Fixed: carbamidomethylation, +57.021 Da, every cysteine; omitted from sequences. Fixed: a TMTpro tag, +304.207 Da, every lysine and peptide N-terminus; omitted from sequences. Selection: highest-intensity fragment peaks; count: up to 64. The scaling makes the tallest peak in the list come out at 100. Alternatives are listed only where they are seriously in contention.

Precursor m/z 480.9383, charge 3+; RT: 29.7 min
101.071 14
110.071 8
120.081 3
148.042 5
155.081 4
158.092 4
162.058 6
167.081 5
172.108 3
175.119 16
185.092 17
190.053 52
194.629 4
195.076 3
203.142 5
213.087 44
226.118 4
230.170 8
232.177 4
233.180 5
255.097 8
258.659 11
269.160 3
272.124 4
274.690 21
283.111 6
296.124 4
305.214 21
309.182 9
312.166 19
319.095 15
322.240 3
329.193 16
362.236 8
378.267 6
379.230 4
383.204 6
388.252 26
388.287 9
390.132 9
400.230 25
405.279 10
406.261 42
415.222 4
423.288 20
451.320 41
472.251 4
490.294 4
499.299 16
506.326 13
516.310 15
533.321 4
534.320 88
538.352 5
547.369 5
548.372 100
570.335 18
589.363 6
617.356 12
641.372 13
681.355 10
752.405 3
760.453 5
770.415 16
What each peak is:
- 101.071: imm. Q
- 274.690: y2++
- 305.214: cleaved tag
- 378.267: a1
- 406.261: b1
- 451.320: y1
- 506.326: a2
- 516.310: b2-H2O
- 534.320: b2
- 548.372: y2
- 617.356: b3-CH4SO
- 681.355: b3
- 760.453: y4
Match: TQM[Oxidation]PDPK - 0.99
Mods: oxidation on M3
Calculated mass: 1439.7939 Da
Explained intensity: 43%
Cleavages seen: 5 of 6
Observed mass: 1439.793 Da
Residues the ladder does not order: P4-D5

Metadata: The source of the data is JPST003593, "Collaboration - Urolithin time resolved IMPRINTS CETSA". This one is from Homo sapiens. The sample: strain: HEK293; material: cells; fraction: 8. Enzyme: trypsin. The spectra come from Q Exactive, and fragmentation was by HCD.